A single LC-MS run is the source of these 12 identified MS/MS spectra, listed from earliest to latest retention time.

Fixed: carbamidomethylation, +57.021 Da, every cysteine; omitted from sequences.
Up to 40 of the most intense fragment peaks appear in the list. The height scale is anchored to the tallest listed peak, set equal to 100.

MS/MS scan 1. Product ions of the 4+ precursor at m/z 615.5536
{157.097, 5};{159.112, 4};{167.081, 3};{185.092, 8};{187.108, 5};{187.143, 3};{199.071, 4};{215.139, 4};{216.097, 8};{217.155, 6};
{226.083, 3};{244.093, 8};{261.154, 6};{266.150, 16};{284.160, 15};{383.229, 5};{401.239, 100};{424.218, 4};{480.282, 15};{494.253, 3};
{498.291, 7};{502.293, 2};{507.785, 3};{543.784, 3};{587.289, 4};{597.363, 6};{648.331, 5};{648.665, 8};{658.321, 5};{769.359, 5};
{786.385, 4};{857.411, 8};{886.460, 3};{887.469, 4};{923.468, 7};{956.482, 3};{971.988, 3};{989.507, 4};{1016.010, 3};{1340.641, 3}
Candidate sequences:
1) NESVSPPGSHKPNTAVAQAYYNK (90%)
Precursor error: -1.0 ppm | Cleavages seen: 10 of 22
Matched peaks: 266.15 (internal VSP-H2O) | 284.16 (internal VSP) | 857.41 (y7) | 216.10 (a2) | 244.09 (b2) | 648.67 (y18+++ iso1) | 923.47 (y17++) | 261.15 (y2) | 658.32 (y5) | 769.36 (y6-NH3) | 648.33 (y18+++) | 786.39 (y6) | 587.29 (y4) | 424.22 (y3) | 971.99 (y18++) | 956.48 (y8) | 226.08 (b2-H2O)

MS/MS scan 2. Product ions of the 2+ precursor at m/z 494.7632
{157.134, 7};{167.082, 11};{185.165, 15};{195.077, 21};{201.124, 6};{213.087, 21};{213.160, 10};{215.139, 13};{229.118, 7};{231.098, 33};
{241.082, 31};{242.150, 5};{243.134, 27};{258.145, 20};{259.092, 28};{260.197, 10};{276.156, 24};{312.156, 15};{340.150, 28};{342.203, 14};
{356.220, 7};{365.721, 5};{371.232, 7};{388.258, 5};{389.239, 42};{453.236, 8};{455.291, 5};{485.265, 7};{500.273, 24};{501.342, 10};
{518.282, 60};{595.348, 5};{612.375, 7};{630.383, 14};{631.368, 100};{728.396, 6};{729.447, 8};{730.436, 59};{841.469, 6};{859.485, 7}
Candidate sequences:
1) EEVLELEK (99%)
Precursor error: -0.6 ppm | Cleavages seen: 6 of 7
Matched peaks: 631.37 (y5) | 518.28 (y4) | 730.44 (y6) | 389.24 (y3) | 231.10 (a2) | 241.08 (b2-H2O) | 340.15 (b3-H2O) | 259.09 (b2) | 243.13 (internal LE) | 500.27 (y4-H2O) | 276.16 (y2) | 258.15 (y2-H2O) | 185.17 (internal VL-CO) | 342.20 (internal EVL) | 215.14 (internal LE-CO) | 213.16 (internal VL) | 453.24 (b4-H2O) | 356.22 (internal LEL) | 229.12 (internal EV) | 371.23 (y3-H2O) | 859.49 (y7) | 841.47 (y7-H2O) | 201.12 (internal EV-CO) | 365.72 (y6++)
Probably mixed in: EEVEIQLK [z=2] - 260.20 (y2) | 388.26 (y3) | 501.34 (y4) | 630.38 (y5) | 729.45 (y6)

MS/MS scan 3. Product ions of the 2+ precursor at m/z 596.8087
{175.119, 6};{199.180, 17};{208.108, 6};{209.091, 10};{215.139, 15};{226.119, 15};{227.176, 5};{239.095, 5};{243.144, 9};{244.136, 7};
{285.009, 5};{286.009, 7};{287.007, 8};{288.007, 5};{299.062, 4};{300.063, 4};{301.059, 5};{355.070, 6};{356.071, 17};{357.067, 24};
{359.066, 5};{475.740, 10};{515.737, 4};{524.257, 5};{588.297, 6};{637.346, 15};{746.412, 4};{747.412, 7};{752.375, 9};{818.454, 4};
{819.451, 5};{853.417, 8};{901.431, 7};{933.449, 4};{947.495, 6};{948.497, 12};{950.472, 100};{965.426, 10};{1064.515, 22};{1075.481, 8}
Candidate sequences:
1) KNPTDIWYR (99%)
Precursor error: -0.7 ppm | Cleavages seen: 7 of 8
Matched peaks: 950.47 (y7) | 1064.52 (y8) | 637.35 (y4) | 226.12 (b2-NH3) | 475.74 (y7++) | 752.38 (y5) | 243.14 (b2) | 853.42 (y6) | 175.12 (y1) | 588.30 (parent-NH3++) | 524.26 (y3) | 933.45 (y7-NH3)

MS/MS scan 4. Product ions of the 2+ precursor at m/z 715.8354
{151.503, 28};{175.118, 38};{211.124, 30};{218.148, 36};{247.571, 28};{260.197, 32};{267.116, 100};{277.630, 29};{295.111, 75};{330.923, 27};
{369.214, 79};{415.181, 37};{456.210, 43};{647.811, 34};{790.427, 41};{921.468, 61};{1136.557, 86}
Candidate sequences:
1) M(+15.99)FSQMTQETLAK (90%)
Precursor error: -1.3 ppm | Cleavages seen: 4 of 11
Matched peaks: 267.12 (a2) | 1136.56 (y10) | 295.11 (b2) | 921.47 (y8) | 790.43 (y7) | 218.15 (y2)

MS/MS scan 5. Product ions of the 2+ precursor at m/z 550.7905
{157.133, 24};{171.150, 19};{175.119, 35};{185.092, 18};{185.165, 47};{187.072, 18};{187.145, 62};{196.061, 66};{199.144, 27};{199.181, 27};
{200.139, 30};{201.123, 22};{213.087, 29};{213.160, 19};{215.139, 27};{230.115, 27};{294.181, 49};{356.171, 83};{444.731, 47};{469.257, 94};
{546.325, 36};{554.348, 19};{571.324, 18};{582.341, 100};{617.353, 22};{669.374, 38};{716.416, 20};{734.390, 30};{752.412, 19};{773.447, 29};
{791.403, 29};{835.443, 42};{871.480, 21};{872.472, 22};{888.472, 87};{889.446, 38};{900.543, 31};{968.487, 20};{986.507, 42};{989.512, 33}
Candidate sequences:
1) FAHLISTTNP (99%)
Precursor error: +0.2 ppm | Cleavages seen: 5 of 9
Matched peaks: 582.34 (b5) | 469.26 (b4) | 356.17 (b3) | 669.37 (b6) | 213.09 (y2-NH3) | 230.12 (y2) | 871.48 (b8) | 968.49 (b9-NH3) | 554.35 (a5) | 752.41 (b7-H2O)

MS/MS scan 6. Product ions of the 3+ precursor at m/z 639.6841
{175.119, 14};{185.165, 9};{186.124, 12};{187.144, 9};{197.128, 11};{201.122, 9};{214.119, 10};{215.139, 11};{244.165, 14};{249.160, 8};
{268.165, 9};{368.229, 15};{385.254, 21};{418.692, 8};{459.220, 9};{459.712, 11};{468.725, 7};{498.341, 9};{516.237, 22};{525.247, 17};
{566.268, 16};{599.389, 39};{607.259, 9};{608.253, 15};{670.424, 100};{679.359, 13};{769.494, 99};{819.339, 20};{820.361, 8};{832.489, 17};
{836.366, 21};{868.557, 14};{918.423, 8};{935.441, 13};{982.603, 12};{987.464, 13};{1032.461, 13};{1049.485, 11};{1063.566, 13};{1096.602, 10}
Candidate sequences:
1) QIMHDPNVNVVATIPIR (99%)
Precursor error: +0.1 ppm | Cleavages seen: 9 of 16
Matched peaks: 670.42 (y6) | 769.49 (y7) | 599.39 (y5) | 516.24 (b9-H2O++) | 385.25 (y3) | 836.37 (b7) | 819.34 (b7-NH3) | 525.25 (b9++) | 566.27 (b10-NH3++) | 608.25 (b5-NH3) | 368.23 (y3-NH3) | 868.56 (y8) | 175.12 (y1) | 935.44 (b8) | 1032.46 (b9-NH3) | 186.12 (internal NV-CO) | 982.60 (y9) | 215.14 (internal TI) | 1049.49 (b9) | 197.13 (internal TI-H2O) | 459.71 (b8-NH3++) | 214.12 (internal NV) | 459.22 (b8-H2O++) | 498.34 (y4) | 187.14 (internal TI-CO) | 607.26 (b5-H2O) | 918.42 (b8-NH3) | 418.69 (b7++)

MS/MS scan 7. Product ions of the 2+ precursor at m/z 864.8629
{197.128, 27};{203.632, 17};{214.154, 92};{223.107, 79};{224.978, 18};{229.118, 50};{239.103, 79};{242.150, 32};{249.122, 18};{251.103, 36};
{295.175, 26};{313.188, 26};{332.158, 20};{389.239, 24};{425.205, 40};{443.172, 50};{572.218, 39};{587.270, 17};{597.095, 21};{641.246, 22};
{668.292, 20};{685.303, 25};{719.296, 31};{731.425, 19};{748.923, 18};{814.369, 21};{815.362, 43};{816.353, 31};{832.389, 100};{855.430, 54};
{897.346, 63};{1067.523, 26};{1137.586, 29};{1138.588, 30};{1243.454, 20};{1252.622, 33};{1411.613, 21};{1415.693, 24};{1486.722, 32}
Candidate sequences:
1) IDVEGGNFPSEEESYG (90%)
Precursor error: -2.9 ppm | Cleavages seen: 3 of 15
Matched peaks: 832.39 (b8) | 239.10 (y2) | 897.35 (y8) | 229.12 (b2) | 815.36 (b8-NH3) | 572.22 (internal PSEEE) | 814.37 (b8-H2O) | 332.16 (internal FPS) | 668.29 (b7-NH3)

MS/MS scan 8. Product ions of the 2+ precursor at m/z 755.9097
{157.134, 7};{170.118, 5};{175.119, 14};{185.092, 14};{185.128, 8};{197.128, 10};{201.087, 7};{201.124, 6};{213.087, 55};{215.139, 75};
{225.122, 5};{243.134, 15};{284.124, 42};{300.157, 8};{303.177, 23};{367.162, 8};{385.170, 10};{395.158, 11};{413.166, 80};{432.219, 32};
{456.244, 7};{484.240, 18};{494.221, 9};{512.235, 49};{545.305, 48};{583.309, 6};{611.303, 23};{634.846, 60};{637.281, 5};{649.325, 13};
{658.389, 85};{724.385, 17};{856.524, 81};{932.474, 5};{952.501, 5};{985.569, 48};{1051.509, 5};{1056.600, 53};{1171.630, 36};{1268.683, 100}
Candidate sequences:
1) EIPDAEVVLIEQR (99%)
Precursor error: +0.6 ppm | Cleavages seen: 10 of 12
Matched peaks: 1268.68 (y11) | 658.39 (y5) | 856.52 (y7) | 413.17 (internal PDAE) | 215.14 (a2) | 634.85 (y11++) | 213.09 (internal PD) | 1056.60 (y9) | 512.24 (internal PDAEV) | 545.31 (y4) | 985.57 (y8) | 284.12 (internal PDA) | 1171.63 (y10) | 432.22 (y3) | 611.30 (internal PDAEVV) | 303.18 (y2) | 243.13 (b2) | 175.12 (y1) | 185.09 (internal PD-CO) | 300.16 (internal AEV) | 201.09 (internal AE) | 637.28 (b6-H2O) | 225.12 (b2-H2O)

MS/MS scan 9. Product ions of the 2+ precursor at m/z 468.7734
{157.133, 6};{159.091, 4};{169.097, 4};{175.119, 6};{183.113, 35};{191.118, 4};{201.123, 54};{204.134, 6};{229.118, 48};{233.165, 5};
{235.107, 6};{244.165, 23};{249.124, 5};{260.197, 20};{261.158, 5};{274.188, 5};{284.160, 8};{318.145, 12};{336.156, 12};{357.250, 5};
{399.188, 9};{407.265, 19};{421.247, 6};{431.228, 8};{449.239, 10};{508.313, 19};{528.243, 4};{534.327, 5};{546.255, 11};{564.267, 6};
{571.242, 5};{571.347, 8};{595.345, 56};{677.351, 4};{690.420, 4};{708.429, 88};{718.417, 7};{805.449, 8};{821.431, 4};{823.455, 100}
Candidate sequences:
1) LDLSTFLK (99%)
Precursor error: -0.6 ppm | Cleavages seen: 6 of 7
Matched peaks: 823.46 (y7) | 708.43 (y6) | 595.35 (y5) | 201.12 (a2) | 229.12 (b2) | 260.20 (y2) | 508.31 (y4) | 407.27 (y3) | 318.15 (internal STF-H2O) | 336.16 (internal STF) | 449.24 (internal LSTF) | 805.45 (y7-H2O) | 233.17 (internal FL-CO) | 249.12 (internal TF) | 261.16 (internal FL) | 677.35 (b6) | 690.42 (y6-H2O)

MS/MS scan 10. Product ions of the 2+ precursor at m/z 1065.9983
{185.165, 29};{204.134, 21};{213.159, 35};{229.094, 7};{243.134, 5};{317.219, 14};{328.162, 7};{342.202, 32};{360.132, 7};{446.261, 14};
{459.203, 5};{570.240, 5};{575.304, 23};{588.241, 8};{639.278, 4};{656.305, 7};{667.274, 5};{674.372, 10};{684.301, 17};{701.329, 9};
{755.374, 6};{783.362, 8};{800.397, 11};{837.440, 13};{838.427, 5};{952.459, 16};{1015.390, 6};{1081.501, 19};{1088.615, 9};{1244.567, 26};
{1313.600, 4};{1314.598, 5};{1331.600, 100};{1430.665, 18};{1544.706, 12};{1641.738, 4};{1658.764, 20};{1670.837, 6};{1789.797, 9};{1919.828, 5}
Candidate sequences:
1) VLEMNNVSYEDYVEELGK (99%)
Precursor error: -0.3 ppm | Cleavages seen: 15 of 17
Matched peaks: 1331.60 (y11) | 213.16 (b2) | 342.20 (b3) | 185.17 (a2) | 1244.57 (y10) | 575.30 (y5) | 204.13 (y2) | 1658.76 (y14) | 1081.50 (y9) | 1430.67 (y12) | 684.30 (b6-NH3) | 952.46 (y8) | 446.26 (y4) | 317.22 (y3) | 837.44 (y7) | 1544.71 (y13) | 800.40 (b7) | 674.37 (y6) | 701.33 (b6) | 1789.80 (y15) | 229.09 (internal NN) | 328.16 (internal NNV) | 360.13 (internal MNN) | 459.20 (internal MNNV) | 243.13 (internal LE) | 1314.60 (y11-H2O iso1) | 1313.60 (y11-H2O) | 1641.74 (y14-NH3)

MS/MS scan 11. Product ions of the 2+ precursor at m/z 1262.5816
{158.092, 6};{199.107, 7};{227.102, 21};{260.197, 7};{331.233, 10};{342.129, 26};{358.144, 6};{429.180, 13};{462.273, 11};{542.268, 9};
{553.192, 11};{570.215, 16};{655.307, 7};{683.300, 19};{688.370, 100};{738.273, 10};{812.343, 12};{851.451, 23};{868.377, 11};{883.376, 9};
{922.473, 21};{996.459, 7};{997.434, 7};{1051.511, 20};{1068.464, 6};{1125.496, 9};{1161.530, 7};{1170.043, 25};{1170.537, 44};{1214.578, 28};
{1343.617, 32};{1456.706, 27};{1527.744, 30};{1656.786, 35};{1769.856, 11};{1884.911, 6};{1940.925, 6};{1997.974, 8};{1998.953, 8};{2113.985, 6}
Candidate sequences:
1) NAPEDGGNIEALEYEAYPEMAIK (99%)
Precursor error: +0.4 ppm | Cleavages seen: 15 of 22
Matched peaks: 688.37 (y6) | 1170.54 (y21++ iso1) | 1656.79 (y14) | 1343.62 (y11) | 1527.74 (y13) | 1214.58 (y10) | 1456.71 (y12) | 342.13 (internal PED) | 1170.04 (y21++) | 227.10 (internal PE) | 922.47 (y8) | 1051.51 (y9) | 570.22 (internal PEDGGN) | 429.18 (internal PEMA) | 868.38 (b9) | 462.27 (y4) | 1769.86 (y15) | 331.23 (y3) | 738.27 (b8-NH3) | 542.27 (internal PEMAI) | 1997.97 (y18) | 260.20 (y2) | 1161.53 (y21-NH3++) | 199.11 (internal PE-CO) | 997.43 (b10) | 1068.46 (b11) | 358.14 (internal PEM) | 1940.93 (y17) | 158.09 (a2)

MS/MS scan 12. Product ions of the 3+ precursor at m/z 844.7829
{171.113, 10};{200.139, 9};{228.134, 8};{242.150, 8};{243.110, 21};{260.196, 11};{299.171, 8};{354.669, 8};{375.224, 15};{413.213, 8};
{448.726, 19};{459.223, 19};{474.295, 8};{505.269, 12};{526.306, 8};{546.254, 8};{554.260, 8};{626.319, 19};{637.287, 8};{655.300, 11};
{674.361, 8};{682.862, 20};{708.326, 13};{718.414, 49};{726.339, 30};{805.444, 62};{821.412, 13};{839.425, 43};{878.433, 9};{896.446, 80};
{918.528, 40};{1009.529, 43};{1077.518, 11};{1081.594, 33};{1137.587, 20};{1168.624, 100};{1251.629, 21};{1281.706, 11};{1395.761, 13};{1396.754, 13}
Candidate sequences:
1) HTDSLTALGIQNISYISPFVDLK (99%)
Precursor error: -0.1 ppm | Cleavages seen: 16 of 22
Matched peaks: 1168.62 (y10) | 896.45 (b9) | 805.44 (y7) | 718.41 (y6) | 839.43 (b8) | 1009.53 (b10) | 918.53 (y8) | 1081.59 (y9) | 726.34 (b7) | 243.11 (internal QN) | 1251.63 (b12) | 1137.59 (b11) | 682.86 (b13++) | 459.22 (internal PFVD) | 626.32 (b12++) | 448.73 (b9++) | 375.22 (y3) | 1396.75 (y12 iso1) | 708.33 (b7-H2O) | 1395.76 (y12) | 821.41 (b8-H2O) | 505.27 (b10++) | 1281.71 (y11) | 260.20 (y2) | 655.30 (b6) | 171.11 (internal LG) | 200.14 (internal NI-CO) | 878.43 (b9-H2O) | 413.21 (internal GIQN) | 637.29 (b6-H2O) | 354.67 (b7-H2O++) | 228.13 (internal NI) | 554.26 (b5) | 474.30 (y4) | 299.17 (internal GIQ) | 242.15 (internal IQ)

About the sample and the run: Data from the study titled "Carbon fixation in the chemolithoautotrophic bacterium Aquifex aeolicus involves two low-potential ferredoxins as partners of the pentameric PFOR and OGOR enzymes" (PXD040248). Sample origin: Aquifex aeolicus. Sample conditions: strain: VF5; material: cells; medium: SME mineral medium with thiosulfate under H2/CO2; time: late exponential phase; extract: total protein extract (5% SDS), S-Trap digestion. The sample was digested using trypsin. The instrument was Q Exactive, and the fragmentation method was HCD.